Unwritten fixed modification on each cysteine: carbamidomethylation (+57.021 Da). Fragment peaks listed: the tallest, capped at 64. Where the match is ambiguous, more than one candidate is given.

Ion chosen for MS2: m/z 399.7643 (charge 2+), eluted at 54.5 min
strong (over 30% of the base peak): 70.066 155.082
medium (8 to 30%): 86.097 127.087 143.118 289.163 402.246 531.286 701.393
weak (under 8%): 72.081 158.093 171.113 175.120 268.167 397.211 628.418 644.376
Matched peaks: 72.081 (immonium V) | 86.097 (immonium L/I) | 158.093 (y1-17) | 175.120 (y1) | 289.163 (y2) | 402.246 (y3)
Rank 1: LAVLLNR (confidence 0.90)
Mods: none; Matched intensity: 21%; Bond coverage: 3 of 6; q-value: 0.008; Observed mass: 797.514 Da

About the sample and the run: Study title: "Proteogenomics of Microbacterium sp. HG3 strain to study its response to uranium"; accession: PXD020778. Sample source (organism): Microbacterium sp. Conditions of this sample: strain: HG3. Protease used: trypsin. The measurements were made on Q Exactive HF.